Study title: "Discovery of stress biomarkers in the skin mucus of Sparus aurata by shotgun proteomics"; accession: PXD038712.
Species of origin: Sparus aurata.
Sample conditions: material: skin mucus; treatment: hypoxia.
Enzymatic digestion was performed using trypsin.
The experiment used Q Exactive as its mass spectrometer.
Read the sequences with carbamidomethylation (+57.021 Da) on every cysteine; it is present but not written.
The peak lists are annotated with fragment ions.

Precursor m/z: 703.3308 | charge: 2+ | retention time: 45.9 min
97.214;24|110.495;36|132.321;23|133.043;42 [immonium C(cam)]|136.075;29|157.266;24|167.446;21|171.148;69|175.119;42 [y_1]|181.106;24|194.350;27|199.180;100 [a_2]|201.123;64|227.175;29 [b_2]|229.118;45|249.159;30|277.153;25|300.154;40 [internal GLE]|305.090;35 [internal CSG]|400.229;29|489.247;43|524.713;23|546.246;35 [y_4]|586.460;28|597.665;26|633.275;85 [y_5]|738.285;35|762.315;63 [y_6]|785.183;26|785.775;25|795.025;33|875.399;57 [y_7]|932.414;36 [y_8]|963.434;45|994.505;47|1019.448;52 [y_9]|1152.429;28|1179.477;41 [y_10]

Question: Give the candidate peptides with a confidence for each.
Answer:
* LLCSGLESPNCR - 99%

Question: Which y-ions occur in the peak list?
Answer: y1, y4, y5, y6, y7, y8, y9 and y10.

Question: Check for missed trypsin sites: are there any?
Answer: There are none.

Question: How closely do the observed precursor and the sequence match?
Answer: Using the theoretical m/z of 703.3318, one obtains an error of -1.4 ppm.

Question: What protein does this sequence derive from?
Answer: NACHT domain-containing protein (A0A671WAR5), residues 720 to 731 (not unique: other genes encoding it, 37).